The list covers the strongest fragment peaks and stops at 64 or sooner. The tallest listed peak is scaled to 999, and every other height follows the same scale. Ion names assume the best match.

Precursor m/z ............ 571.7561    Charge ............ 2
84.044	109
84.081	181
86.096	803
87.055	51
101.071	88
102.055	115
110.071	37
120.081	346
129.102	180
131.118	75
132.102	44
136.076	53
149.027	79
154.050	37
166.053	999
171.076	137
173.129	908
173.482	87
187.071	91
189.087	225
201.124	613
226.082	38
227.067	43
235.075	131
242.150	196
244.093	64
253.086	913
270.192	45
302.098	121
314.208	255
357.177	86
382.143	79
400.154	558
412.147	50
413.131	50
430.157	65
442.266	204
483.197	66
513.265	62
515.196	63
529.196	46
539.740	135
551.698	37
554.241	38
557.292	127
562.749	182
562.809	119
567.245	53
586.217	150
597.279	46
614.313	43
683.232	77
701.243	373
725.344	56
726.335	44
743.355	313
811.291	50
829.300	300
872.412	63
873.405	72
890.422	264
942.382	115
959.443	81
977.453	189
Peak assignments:
mz,ion
166.053,y1 +M[Oxidation]
253.086,y2 +S
400.154,y3 +F
529.196,y4 +E
586.217,y5 +G
701.243,y6 +D
829.300,y7 +Q
942.382,y8 +L
201.124,b2 +SL
314.208,b3 +L
442.266,b4 +Q
557.292,b5 +D
614.313,b6 +G
743.355,b7 +E
890.422,b8 +F
977.453,b9 +S
189.087,y2-CH4SO
235.075,y2-H2O
382.143,y3-H2O
683.232,y6-H2O
811.291,y7-H2O
725.344,b7-H2O
726.335,b7-NH3
872.412,b8-H2O
873.405,b8-NH3
959.443,b9-H2O
173.129,a2
562.749,precursor-H2O(2+)
187.071,int(GE)
242.150,int(LQ)
244.093,int(QD)
302.098,int(DGE)
357.177,int(LQD)
430.157,int(QDGE)
84.044,immonium E-H2O
86.096,immonium L/I
101.071,immonium Q
102.055,immonium E
120.081,immonium F
Call: SLLQDGEFSM[Oxidation] (high)
Elemental formula: C48H75N11O19S | Calculated mass: 1141.4961 Da | Backbone bonds with an ion: 8 of 9 | From protein: Profilin-1 (PFN1, P07737) | Species: Homo sapiens

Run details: Organism of origin: Homo sapiens. Conditions of this sample: run type: fraction series; strain: SK-N-MC expressing HLA-A*02:01; material: cells; health: Ewing sarcoma; treatment: interferon gamma; dose: 100 IU/mL; time: 24 h; extract: HLA class I peptides (bb7.2 immunoprecipitation); fraction: 5. The workflow contained no protease digestion step. Fragmentation by HCD; spectra measured on Orbitrap Fusion.